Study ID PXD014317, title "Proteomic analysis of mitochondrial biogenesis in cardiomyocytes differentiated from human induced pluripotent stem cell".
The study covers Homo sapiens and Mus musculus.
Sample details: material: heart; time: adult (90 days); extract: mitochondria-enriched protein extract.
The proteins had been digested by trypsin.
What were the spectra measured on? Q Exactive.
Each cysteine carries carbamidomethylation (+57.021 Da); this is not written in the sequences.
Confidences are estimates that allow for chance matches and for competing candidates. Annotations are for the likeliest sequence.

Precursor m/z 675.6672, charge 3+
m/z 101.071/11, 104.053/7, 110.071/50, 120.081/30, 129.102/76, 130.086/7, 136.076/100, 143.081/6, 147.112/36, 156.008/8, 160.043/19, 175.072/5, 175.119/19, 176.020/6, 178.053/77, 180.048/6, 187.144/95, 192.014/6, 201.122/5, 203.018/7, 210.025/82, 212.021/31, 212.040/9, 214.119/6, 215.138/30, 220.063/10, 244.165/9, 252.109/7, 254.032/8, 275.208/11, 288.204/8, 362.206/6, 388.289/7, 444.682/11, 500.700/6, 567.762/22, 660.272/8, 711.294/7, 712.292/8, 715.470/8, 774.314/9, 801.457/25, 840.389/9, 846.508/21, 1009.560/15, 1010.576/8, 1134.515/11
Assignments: [(147.112, "y1 +K"), (275.208, "y2 +K"), (388.289, "y3 +L"), (715.470, "y6 +VLD"), (846.508, "y7 +M"), (252.109, "b2 +HN"), (660.272, "b6"), (774.314, "b7 +N"), (444.682, "b8²⁺ +N"), (129.102, "y1-H2O"), (130.086, "y1-NH3"), (101.071, "imm Q"), (104.053, "imm M"), (110.071, "imm H"), (136.076, "imm Y")]
Peptide matches:
1) HNSGTYNNQYMVLDLKK 99%
PTMs: none
Theoretical neutral mass: 2023.9786 Da
Mass error: +0.6 ppm
Intensity explained: 38%
Cleavages seen: 9 of 16
Protein: Phospholipase B-like 1 (Plbd1, Q8VCI0)
Position in protein: 347-363
Species: Mus musculus
Stretches of unproven order: H1-N2, S3-Y6, Q9-Y10, V12-D14